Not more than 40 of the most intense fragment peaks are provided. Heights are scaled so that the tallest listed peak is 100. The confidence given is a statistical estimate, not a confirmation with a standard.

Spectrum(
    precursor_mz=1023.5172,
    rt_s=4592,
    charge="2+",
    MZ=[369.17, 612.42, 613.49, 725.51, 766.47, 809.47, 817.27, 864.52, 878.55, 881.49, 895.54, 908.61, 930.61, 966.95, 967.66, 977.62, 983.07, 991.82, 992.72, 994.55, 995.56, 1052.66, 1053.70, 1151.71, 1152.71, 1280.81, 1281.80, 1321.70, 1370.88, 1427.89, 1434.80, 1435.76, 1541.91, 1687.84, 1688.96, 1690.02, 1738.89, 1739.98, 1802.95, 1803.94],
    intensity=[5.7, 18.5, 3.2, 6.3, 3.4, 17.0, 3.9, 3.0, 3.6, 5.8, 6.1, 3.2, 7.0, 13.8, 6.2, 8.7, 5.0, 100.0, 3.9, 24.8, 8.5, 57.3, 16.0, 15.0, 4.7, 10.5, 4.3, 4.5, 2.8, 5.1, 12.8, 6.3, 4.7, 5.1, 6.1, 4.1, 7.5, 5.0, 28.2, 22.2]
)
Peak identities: 612.42 (y6), 613.49 (y6 isotope), 725.51 (y7), 766.47 (b6), 878.55 (b7-NH3), 895.54 (b7), 966.95 (y17++), 977.62 (b8-NH3), 994.55 (b8), 995.56 (b8 isotope), 1052.66 (y10), 1053.70 (y10 isotope), 1151.71 (y11), 1152.71 (y11 isotope), 1280.81 (y12), 1281.80 (y12 isotope), 1321.70 (b11), 1427.89 (y13), 1434.80 (b12), 1435.76 (b12 isotope), 1541.91 (y14), 1687.84 (b15), 1688.96 (y15), 1690.02 (y15 isotope), 1802.95 (b16), 1803.94 (b16 isotope)
Rank 1: IPM(+15.99)FNFEVPTELPGVDPK (confident)
Modifications: oxidation on M3; Calculated monoisotopic mass: 2045.0180 Da; Share of listed intensity explained: 63%; Bond coverage: 11 of 17; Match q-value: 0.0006; Observed mass: 2045.020 Da

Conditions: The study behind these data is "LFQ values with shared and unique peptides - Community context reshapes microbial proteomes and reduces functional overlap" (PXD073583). Recorded for this sample: medium: YCFA medium. Proteolysis: trypsin. These are CID spectra. Expect fragment mass errors of up to 0.5 m/z.